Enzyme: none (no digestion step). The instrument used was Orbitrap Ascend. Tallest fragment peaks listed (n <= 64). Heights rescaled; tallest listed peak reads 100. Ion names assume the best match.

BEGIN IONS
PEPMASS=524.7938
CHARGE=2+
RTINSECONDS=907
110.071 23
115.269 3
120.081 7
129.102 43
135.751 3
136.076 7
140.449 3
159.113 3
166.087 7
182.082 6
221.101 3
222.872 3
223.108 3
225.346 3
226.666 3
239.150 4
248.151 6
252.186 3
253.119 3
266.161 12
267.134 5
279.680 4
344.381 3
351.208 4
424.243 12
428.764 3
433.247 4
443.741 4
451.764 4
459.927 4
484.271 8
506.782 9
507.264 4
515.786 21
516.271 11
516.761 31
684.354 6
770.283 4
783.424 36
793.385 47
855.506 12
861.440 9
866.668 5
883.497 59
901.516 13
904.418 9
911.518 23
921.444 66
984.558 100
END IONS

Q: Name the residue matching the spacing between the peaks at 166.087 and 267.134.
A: The two peaks differ by 101.047; this matches threonine (T), residue mass 101.048.

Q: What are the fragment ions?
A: y1 at 166.09; y2 at 267.13; y6 at 684.35; y7 at 783.42; y8 at 911.52; b2 at 266.16; b8 at 883.50; b2-H2O at 248.15; b8-H2O 2+ at 433.25; a8 at 855.51; p-H2O 2+ at 515.79; imm H at 110.07; imm F at 120.08

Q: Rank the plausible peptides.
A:
1) HKVKTTSTF (confident)

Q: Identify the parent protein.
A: Exophilin-5 (EXPH5, Q8NEV8), residues 1227 to 1235.

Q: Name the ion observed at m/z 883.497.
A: m/z: 883.497 | Ion: b8 | Description: the first 8 residues (HKVKTTST), charge 1+

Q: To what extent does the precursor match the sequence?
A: The calculated m/z equals 524.7929; accordingly, the error equals +1.7 ppm.

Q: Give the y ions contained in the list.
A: y1, y2, y6, y7 and y8.